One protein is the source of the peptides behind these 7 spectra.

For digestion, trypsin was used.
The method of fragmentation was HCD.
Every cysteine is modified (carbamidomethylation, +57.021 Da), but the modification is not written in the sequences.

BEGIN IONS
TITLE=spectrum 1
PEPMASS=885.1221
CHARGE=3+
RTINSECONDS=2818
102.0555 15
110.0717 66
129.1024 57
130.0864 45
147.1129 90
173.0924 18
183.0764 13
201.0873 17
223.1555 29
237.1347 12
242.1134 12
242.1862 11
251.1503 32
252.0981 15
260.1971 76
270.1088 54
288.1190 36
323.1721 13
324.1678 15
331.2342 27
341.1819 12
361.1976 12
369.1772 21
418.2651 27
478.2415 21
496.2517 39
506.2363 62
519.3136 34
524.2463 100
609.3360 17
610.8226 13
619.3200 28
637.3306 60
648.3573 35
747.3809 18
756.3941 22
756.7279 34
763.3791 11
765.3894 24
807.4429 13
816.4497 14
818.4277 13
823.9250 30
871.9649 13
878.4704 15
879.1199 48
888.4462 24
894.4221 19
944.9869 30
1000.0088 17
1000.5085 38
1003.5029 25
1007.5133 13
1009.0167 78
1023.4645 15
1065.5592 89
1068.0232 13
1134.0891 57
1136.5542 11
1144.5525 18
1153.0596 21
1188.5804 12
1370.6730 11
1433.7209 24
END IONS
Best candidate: EASVHIQLEGRPSILEMDETSALK
Certainty: 0.99
Marked peaks: 147.1129 is y(1), 260.1971 is y(2), 331.2342 is y(3), 418.2651 is y(4), 519.3136 is y(5), 648.3573 is y(6), 763.3791 is y(7), 894.4221 is y(8), 1023.4645 is y(9), 1136.5542 is y(10), 1433.7209 is y(13), 823.9250 is y(15)++, 888.4462 is y(16)++, 944.9869 is y(17)++, 1009.0167 is y(18)++, 1065.5592 is y(19)++, 1134.0891 is y(20)++, 818.4277 is y(22)+++, 201.0873 is b(2), 288.1190 is b(3), 524.2463 is b(5), 637.3306 is b(6), 765.3894 is b(7), 878.4704 is b(8), 1007.5133 is b(9), 610.8226 is b(11)++, 1003.5029 is b(18)++, 1068.0232 is b(19)++, 129.1024 is y(1)-H2O, 130.0864 is y(1)-NH3, 242.1862 is y(2)-H2O, 1000.0088 is y(18)-H2O++, 1000.5085 is y(18)-NH3++, 183.0764 is b(2)-H2O, 270.1088 is b(3)-H2O, 369.1772 is b(4)-H2O, 506.2363 is b(5)-H2O, 619.3200 is b(6)-H2O, 747.3809 is b(7)-H2O, 807.4429 is b(15)-NH3++, 871.9649 is b(16)-NH3++, 1153.0596 is b(21)-H2O++, 1188.5804 is b(22)-H2O++, 102.0555 is a(1), 173.0924 is a(2), 496.2517 is a(5), 609.3360 is a(6), 879.1199 is prec-H2O+++, 223.1555 is internal-HI-CO, 237.1347 is internal-VH, 251.1503 is internal-HI, 324.1678 is internal-SVH, 110.0717 is imm(H)

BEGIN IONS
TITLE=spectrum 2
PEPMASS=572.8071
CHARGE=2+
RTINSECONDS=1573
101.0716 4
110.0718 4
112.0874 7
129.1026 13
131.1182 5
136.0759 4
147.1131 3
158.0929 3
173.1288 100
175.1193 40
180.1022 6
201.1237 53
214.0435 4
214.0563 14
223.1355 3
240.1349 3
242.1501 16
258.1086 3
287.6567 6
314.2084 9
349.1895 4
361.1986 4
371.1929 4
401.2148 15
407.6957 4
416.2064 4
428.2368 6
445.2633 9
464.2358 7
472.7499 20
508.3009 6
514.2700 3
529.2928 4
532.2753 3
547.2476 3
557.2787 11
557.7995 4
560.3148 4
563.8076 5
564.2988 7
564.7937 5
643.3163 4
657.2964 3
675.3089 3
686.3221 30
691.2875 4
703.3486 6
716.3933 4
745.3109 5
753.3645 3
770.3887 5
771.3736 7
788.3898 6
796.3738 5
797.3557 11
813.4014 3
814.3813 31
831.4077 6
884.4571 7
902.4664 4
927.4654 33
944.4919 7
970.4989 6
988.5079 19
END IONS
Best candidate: SILQEENRR
Certainty: 0.98
Marked peaks: 175.1193 is y(1), 445.2633 is y(3), 287.6567 is y(4)++, 703.3486 is y(5), 831.4077 is y(6), 416.2064 is y(6)++, 944.4919 is y(7), 472.7499 is y(7)++, 529.2928 is y(8)++, 201.1237 is b(2), 314.2084 is b(3), 970.4989 is b(8), 158.0929 is y(1)-NH3, 428.2368 is y(3)-NH3, 557.2787 is y(4)-NH3, 686.3221 is y(5)-NH3, 813.4014 is y(6)-H2O, 407.6957 is y(6)-NH3++, 927.4654 is y(7)-NH3, 464.2358 is y(7)-NH3++, 173.1288 is a(2), 563.8076 is prec-H2O++, 564.2988 is prec-NH3++, 242.1501 is internal-LQ, 258.1086 is internal-QE, 371.1929 is internal-LQE, 101.0716 is imm(Q), 112.0874 is imm(R-NH3)

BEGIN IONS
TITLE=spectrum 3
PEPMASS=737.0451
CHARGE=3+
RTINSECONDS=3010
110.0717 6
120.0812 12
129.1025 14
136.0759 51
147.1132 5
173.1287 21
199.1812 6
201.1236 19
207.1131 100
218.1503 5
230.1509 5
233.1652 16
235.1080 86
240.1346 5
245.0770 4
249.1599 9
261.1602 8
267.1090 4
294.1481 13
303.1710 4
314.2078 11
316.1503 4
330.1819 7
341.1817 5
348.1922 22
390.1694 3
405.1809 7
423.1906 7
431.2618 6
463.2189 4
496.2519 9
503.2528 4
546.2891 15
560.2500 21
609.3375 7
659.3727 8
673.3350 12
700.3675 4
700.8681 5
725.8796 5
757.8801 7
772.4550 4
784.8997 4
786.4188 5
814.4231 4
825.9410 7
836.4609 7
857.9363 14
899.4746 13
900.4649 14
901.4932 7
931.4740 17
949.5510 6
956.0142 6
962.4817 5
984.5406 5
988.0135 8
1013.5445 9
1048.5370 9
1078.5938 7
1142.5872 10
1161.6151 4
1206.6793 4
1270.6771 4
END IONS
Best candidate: AYIFSIDEKELNILHEM[Oxidation]K
Certainty: 0.99
Marked peaks: 147.1132 is y(1), 294.1481 is y(2), 423.1906 is y(3), 560.2500 is y(4), 673.3350 is y(5), 786.4188 is y(6), 900.4649 is y(7), 1013.5445 is y(8), 1142.5872 is y(9), 1270.6771 is y(10), 700.3675 is y(11)++, 757.8801 is y(12)++, 814.4231 is y(13)++, 857.9363 is y(14)++, 931.4740 is y(15)++, 988.0135 is y(16)++, 235.1080 is b(2), 348.1922 is b(3), 129.1025 is y(1)-H2O, 230.1509 is y(2)-CH4SO, 405.1809 is y(3)-H2O, 496.2519 is y(4)-CH4SO, 609.3375 is y(5)-CH4SO, 836.4609 is y(7)-CH4SO, 949.5510 is y(8)-CH4SO, 1078.5938 is y(9)-CH4SO, 1206.6793 is y(10)-CH4SO, 725.8796 is y(12)-CH4SO++, 825.9410 is y(14)-CH4SO++, 899.4746 is y(15)-CH4SO++, 956.0142 is y(16)-CH4SO++, 330.1819 is b(3)-H2O, 207.1131 is a(2), 173.1287 is internal-SI-CO, 201.1236 is internal-SI, 233.1652 is internal-IF-CO, 245.0770 is internal-DE, 261.1602 is internal-IF, 267.1090 is internal-HE, 316.1503 is internal-SID, 463.2189 is internal-FSID, 110.0717 is imm(H), 120.0812 is imm(F), 136.0759 is imm(Y), 700.8681 is y(11)++ isotope

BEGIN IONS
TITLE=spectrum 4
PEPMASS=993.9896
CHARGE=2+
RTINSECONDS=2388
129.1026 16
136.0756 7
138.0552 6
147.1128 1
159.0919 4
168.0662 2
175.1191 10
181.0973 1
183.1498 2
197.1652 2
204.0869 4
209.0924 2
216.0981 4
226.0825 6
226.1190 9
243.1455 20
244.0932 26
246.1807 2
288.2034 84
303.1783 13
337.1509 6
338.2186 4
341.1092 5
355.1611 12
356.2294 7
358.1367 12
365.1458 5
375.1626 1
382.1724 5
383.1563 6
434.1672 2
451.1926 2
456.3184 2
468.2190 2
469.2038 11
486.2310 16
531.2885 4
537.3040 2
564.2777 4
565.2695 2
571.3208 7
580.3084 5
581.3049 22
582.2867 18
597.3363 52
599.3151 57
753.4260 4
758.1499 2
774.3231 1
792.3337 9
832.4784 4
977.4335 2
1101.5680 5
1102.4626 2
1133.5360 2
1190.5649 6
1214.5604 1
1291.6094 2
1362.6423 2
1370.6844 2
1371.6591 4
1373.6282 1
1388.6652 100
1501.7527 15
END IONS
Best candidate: NENKLPTGGCYGVPPDLR
Certainty: 0.99
Marked peaks: 175.1191 is y(1), 288.2034 is y(2), 597.3363 is y(5), 753.4260 is y(7), 1133.5360 is y(10), 1190.5649 is y(11), 1291.6094 is y(12), 1388.6652 is y(13), 1501.7527 is y(14), 244.0932 is b(2), 358.1367 is b(3), 486.2310 is b(4), 599.3151 is b(5), 580.3084 is y(5)-NH3, 226.0825 is b(2)-H2O, 341.1092 is b(3)-NH3, 468.2190 is b(4)-H2O, 469.2038 is b(4)-NH3, 581.3049 is b(5)-H2O, 582.2867 is b(5)-NH3, 1373.6282 is b(13)-NH3, 216.0981 is a(2), 571.3208 is a(5), 243.1455 is internal-NK, 356.2294 is internal-NKL, 136.0756 is imm(Y)

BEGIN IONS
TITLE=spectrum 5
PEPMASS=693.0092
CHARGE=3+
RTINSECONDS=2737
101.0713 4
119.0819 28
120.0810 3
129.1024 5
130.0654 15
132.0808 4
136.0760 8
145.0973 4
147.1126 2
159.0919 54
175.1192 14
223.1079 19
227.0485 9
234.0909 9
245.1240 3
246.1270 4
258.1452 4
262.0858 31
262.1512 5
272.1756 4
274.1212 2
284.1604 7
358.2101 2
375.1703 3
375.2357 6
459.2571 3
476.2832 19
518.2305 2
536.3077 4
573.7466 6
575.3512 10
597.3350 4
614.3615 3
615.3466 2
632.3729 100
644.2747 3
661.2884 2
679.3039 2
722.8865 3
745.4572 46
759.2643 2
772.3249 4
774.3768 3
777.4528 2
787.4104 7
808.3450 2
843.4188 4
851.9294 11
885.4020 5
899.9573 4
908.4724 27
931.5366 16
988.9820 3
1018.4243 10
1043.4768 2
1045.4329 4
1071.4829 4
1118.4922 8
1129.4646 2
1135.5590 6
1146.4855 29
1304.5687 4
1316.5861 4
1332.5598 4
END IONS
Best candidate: TCLEERDNQWLGVTLSR
Certainty: 0.99
Marked peaks: 175.1192 is y(1), 262.1512 is y(2), 375.2357 is y(3), 476.2832 is y(4), 575.3512 is y(5), 632.3729 is y(6), 745.4572 is y(7), 931.5366 is y(8), 722.8865 is y(12)++, 787.4104 is y(13)++, 851.9294 is y(14)++, 908.4724 is y(15)++, 262.0858 is b(2), 375.1703 is b(3), 1018.4243 is b(8), 1146.4855 is b(9), 573.7466 is b(9)++, 1332.5598 is b(10), 245.1240 is y(2)-NH3, 358.2101 is y(3)-NH3, 459.2571 is y(4)-NH3, 614.3615 is y(6)-H2O, 615.3466 is y(6)-NH3, 843.4188 is y(14)-NH3++, 899.9573 is y(15)-NH3++, 772.3249 is b(6)-NH3, 1129.4646 is b(9)-NH3, 234.0909 is a(2), 1118.4922 is a(9), 1304.5687 is a(10), 246.1270 is internal-CL-CO, 258.1452 is internal-GVT, 274.1212 is internal-CL, 101.0713 is imm(Q), 159.0919 is imm(W)

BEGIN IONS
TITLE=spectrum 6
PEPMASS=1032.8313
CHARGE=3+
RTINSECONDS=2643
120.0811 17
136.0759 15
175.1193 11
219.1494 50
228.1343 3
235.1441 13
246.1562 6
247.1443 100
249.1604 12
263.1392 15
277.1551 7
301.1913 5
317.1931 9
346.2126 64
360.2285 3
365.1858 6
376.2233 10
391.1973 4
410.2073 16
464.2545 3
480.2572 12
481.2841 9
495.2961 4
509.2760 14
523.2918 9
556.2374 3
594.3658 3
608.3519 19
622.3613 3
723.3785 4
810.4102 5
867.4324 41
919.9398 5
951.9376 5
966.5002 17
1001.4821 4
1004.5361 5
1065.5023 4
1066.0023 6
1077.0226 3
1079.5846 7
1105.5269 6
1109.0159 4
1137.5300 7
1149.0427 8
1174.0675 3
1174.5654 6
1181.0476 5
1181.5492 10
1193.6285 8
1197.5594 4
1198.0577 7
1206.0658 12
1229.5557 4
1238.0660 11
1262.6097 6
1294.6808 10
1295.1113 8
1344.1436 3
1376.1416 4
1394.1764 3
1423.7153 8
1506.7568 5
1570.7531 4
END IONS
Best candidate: VFVYINSGSGAVM[Oxidation]NAM[Oxidation]ETNLVGSDKYAAR
Certainty: 0.99
Marked peaks: 175.1193 is y(1), 246.1562 is y(2), 317.1931 is y(3), 480.2572 is y(4), 608.3519 is y(5), 723.3785 is y(6), 810.4102 is y(7), 867.4324 is y(8), 966.5002 is y(9), 1079.5846 is y(10), 1193.6285 is y(11), 1294.6808 is y(12), 1423.7153 is y(13), 1570.7531 is y(14), 951.9376 is y(17)++, 1065.5023 is y(20)++, 1109.0159 is y(21)++, 1137.5300 is y(22)++, 1181.0476 is y(23)++, 1238.0660 is y(24)++, 1376.1416 is y(26)++, 247.1443 is b(2), 346.2126 is b(3), 509.2760 is b(4), 622.3613 is b(5), 1506.7568 is y(14)-CH4SO, 919.9398 is y(17)-CH4SO++, 1077.0226 is y(21)-CH4SO++, 1105.5269 is y(22)-CH4SO++, 1149.0427 is y(23)-CH4SO++, 1206.0658 is y(24)-CH4SO++, 1229.5557 is y(24)-NH3++, 1344.1436 is y(26)-CH4SO++, 219.1494 is a(2), 481.2841 is a(4), 594.3658 is a(5), 228.1343 is internal-IN, 235.1441 is internal-VY-CO, 249.1604 is internal-YI-CO, 263.1392 is internal-VY, 277.1551 is internal-YI, 376.2233 is internal-VYI, 391.1973 is internal-YIN, 410.2073 is internal-FVY, 523.2918 is internal-FVYI, 120.0811 is imm(F), 136.0759 is imm(Y), 1066.0023 is y(20)++ isotope, 1181.5492 is y(23)++ isotope

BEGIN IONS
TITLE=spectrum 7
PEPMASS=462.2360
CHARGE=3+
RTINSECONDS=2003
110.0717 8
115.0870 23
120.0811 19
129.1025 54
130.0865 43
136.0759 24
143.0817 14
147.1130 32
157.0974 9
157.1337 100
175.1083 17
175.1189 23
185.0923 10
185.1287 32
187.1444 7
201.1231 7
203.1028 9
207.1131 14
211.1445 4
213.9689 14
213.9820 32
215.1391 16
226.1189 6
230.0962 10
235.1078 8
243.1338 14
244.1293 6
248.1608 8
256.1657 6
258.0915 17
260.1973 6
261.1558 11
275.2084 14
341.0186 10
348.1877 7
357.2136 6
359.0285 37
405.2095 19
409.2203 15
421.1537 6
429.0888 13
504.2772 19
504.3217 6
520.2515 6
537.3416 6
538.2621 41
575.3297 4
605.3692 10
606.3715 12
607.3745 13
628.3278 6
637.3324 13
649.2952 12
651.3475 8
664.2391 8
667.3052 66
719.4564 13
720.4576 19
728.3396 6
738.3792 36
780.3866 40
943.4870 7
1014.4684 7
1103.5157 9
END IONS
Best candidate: IAPCYQDYVKK
Certainty: 0.99
Marked peaks: 147.1130 is y(1), 275.2084 is y(2), 537.3416 is y(4), 943.4870 is y(7), 1103.5157 is y(8), 185.1287 is b(2), 129.1025 is y(1)-H2O, 130.0865 is y(1)-NH3, 157.1337 is a(2), 421.1537 is internal-PCY, 664.2391 is internal-PCYQD, 136.0759 is imm(Y)

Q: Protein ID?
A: Integrin alpha-4 (ITGA4, P13612, Homo sapiens).

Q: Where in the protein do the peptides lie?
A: TCLEERDNQWLGVTLSR (117-133), NENKLPTGGCYGVPPDLR (156-173), IAPCYQDYVKK (180-190), AYIFSIDEKELNILHEMK (281-298), VFVYINSGSGAVMNAMETNLVGSDKYAAR (339-367), EASVHIQLEGRPSILEMDETSALK (912-935), SILQEENRR (1011-1019).

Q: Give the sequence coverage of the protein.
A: A total of 126 of 1032 residues (12%).